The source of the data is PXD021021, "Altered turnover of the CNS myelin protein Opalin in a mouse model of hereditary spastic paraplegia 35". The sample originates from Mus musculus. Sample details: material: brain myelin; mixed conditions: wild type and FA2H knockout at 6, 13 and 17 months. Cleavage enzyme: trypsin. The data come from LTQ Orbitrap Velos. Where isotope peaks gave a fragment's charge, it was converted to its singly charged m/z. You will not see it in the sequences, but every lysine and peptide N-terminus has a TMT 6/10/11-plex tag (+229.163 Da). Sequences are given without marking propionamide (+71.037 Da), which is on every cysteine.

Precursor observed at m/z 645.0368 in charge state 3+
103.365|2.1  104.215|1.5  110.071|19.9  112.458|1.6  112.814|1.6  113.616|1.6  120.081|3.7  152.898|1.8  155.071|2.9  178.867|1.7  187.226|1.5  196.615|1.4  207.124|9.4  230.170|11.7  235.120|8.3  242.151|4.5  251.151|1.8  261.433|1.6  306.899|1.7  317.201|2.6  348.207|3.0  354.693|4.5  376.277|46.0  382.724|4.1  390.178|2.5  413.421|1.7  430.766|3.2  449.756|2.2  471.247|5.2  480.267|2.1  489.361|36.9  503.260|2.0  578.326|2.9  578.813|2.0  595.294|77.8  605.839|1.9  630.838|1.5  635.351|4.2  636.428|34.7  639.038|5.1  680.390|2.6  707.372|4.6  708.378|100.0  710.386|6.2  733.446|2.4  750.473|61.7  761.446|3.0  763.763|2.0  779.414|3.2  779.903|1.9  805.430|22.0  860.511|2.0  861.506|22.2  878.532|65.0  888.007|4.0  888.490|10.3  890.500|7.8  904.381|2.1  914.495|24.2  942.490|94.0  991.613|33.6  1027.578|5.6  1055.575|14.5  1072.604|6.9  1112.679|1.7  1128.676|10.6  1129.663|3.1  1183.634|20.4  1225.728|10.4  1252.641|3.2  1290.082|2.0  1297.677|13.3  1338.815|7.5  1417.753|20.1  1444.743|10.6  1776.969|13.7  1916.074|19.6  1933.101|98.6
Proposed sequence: SYDLPHLQNFIK
Chance of being right: 99%
Modifications: only the fixed ones | Chemical formula: C85[13C]8H143N19[15N]2O23 | Theoretical neutral mass: 1932.0875 Da | Precursor error: +0.6 ppm | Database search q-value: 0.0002 | Source protein: Bis(5'-adenosyl)-triphosphatase enpp4 (Enpp4, Q8BTJ4) | Location: 46-57 | Order not shown by the fragments: none
Fragment assignments:
* 376.277 = y1
* 489.361 = y2
* 636.428 = y3
* 750.473 = y4
* 878.532 = y5
* 991.613 = y6
* 1128.676 = y7
* 1225.728 = y8
* 1338.815 = y9
* 317.201 = b1
* 480.267 = b2
* 595.294 = b3
* 708.378 = b4
* 805.430 = b5
* 942.490 = b6
* 1055.575 = b7
* 1183.634 = b8
* 1297.677 = b9
* 1444.743 = b10
* 779.414 = b11^2+
* 733.446 = y4-NH3
* 861.506 = y5-NH3
* 914.495 = a6
* 1027.578 = a7
* 639.038 = precursor-H2O^3+
* 1933.101 = precursor
* 207.124 = int. PH-CO
* 235.120 = int. PH
* 242.151 = int. LQ
* 251.151 = int. HL
* 348.207 = int. LPH
* 390.178 = int. QNF
* 503.260 = int. LQNF
* 110.071 = Imm-H
* 120.081 = Imm-F
* 230.170 = intact tag